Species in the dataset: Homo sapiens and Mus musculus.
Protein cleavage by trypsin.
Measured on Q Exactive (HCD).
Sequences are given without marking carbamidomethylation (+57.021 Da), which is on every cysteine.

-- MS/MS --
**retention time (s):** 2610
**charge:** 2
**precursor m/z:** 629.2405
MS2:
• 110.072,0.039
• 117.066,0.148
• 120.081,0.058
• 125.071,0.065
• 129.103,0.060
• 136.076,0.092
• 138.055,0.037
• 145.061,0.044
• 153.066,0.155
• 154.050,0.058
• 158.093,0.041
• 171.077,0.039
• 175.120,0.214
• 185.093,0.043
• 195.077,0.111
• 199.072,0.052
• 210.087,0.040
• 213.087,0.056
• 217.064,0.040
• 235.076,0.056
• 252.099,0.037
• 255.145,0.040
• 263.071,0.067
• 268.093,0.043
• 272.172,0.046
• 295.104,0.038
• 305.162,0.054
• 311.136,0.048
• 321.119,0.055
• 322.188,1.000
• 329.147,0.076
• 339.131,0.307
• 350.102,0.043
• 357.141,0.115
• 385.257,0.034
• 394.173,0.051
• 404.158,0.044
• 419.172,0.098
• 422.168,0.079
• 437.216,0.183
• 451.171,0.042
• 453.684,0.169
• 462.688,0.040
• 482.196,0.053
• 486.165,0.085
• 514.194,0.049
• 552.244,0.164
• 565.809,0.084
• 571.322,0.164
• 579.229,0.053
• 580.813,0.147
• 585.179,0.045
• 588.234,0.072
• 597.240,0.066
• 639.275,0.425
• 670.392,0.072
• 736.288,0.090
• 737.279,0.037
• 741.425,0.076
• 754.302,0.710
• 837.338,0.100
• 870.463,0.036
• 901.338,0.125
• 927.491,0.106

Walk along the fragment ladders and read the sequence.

At charge 2+, a precursor m/z of 629.2405 gives a neutral mass of 1256.466 Da.

For the y series, read from the C-terminus and start from water plus a proton (19.018):
y1 175.120: +156.102 = R
y2 322.188: +147.068 = F
y3 437.216: +115.028 = D
y4 552.244: +115.028 = D
y5 639.275: +87.031 = S
y6 754.302: +115.027 = D
y7 901.338: +147.036 = M(+15.99)
Beyond the last y ion, up to the whole peptide (MH+): 356.14 = an unread stretch

b ladder (N-terminus first), start = proton (1.007):
b2 213.087: +212.080 = possibly D + P
b4 357.141: +144.054 = possibly G + S

Together the steps give {212.080}{144.054}M(+15.99)DSDDFR, with each open stretch written as its mass.

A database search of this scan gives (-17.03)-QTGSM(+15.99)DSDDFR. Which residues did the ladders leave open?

(-17.03)-QT weighs 212.080, for the gap of 212.080.
GS weighs 144.053, for the gap of 144.054.
Its calculated mass is 1256.462 Da, and the precursor gives 1256.466.

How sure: 99%
Matched peaks:
mz,ion
117.066,GS-28 internal
120.081,imm. F
145.061,GS internal
158.093,y_1-17
175.120,y_1
185.093,a_2
195.077,b_2-18
213.087,b_2
217.064,SM(+15.99)-18 internal
235.076,SM(+15.99) internal
252.099,b_3-18
263.071,M(+15.99)D internal
305.162,y_2-17
311.136,y_5-18^2+
322.188,y_2
329.147,a_4
339.131,b_4-18
350.102,SM(+15.99)D internal
357.141,b_4
419.172,y_7-64^2+
437.216,y_3
451.171,y_7^2+
486.165,b_5-18
514.194,y_9-18^2+
552.244,y_4
597.240,p-64^2+
639.275,y_5
736.288,y_6-18
737.279,y_6-17
754.302,y_6
837.338,y_7-64
901.338,y_7